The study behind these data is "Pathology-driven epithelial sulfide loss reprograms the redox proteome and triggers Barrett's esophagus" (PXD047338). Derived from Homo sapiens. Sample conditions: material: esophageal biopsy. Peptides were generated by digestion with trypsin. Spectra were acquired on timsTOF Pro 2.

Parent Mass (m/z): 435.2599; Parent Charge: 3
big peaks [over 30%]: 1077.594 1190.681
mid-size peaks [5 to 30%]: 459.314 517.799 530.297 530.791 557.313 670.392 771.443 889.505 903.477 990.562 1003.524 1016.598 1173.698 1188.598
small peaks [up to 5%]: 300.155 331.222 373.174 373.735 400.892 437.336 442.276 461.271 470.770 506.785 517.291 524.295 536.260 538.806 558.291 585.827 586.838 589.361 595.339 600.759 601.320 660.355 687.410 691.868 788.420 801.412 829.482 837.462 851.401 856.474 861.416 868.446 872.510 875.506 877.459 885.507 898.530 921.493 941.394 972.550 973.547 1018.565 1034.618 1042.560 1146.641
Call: IISTTTLN[Deamidated]KRR 98%
Modifications: deamidation on N8; Molecular formula: C55H102N18O18; Error: -3.1 ppm; Intensity explained: 65%; Cleavages seen: 7 of 10; Measured neutral mass: 1302.758 Da
Peak annotations:
1077.594 y9
1190.681 y10
530.791 y9-NH3²⁺
889.505 y7
557.313 y4-NH3
990.562 y8
670.392 y5-NH3
530.297 y9-H2O²⁺
771.443 y6-NH3
459.314 y3
973.547 b9
687.410 y5
586.838 y10-H2O²⁺
972.550 y8-H2O
331.222 y2